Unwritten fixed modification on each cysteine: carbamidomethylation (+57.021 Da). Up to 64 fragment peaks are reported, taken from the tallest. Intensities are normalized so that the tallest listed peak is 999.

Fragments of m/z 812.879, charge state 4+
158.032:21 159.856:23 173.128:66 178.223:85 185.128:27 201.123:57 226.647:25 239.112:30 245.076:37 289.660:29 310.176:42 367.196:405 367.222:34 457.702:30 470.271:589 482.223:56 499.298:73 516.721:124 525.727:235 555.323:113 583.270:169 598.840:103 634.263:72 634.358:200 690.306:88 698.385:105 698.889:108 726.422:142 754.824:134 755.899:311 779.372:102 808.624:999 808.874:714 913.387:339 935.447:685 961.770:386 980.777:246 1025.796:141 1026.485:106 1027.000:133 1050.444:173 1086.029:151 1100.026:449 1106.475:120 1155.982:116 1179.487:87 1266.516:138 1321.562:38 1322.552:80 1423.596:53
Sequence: LAVRDRIDSGLAQDDDELSEHTNDTDGYK
How sure: confident, 99%
Elemental formula: C133H210N40O55
Share of listed intensity explained: 78%
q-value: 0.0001
Protein match: Preprotein translocase, YajC subunit (yajC, A0QWJ1)
Position in protein: 77-105
Residues whose order the peaks leave open: L1-A2, V3-D5, R6-D8, S9-L11, T22-D24, Y28-K29
Fragment assignments: [(173.128, "LS-28 internal"), (185.128, "b2"), (201.123, "LS internal"), (239.112, "HT internal"), (245.076, "DE internal"), (310.176, "y2"), (367.196, "y3"), (470.271, "b8^2"), (482.223, "y4"), (516.721, "y9-18^2"), (525.727, "y9^2"), (555.323, "b5"), (583.270, "y5"), (598.840, "b11^2"), (634.358, "b12^2"), (690.306, "y12^2"), (698.385, "b13^2"), (698.889, "b13^2 iso1"), (754.824, "y13^2"), (755.899, "b14^2"), (779.372, "b21^3"), (808.624, "parent-17^4"), (808.874, "parent-17^4 iso1"), (913.387, "y8"), (935.447, "b17^2"), (1027.000, "b19-17^2"), (1050.444, "y9"), (1100.026, "b20^2"), (1179.487, "y10"), (1266.516, "y11")]

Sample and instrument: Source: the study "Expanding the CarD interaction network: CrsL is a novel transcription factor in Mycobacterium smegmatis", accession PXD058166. Organism: Mycolicibacterium smegmatis. The sample: material: cells; genotype: ApeB-FLAG; treatment: anhydrotetracycline induction; dose: 10 ng/mL anhydrotetracycline; time: stationary phase (24 h); medium: Middlebrook 7H9 with 0.2% glycerol and 0.05% Tween 80; extract: anti-FLAG immunoprecipitation eluate. Digested with trypsin. MS2 spectra: HCD, acquired on Orbitrap Fusion Lumos.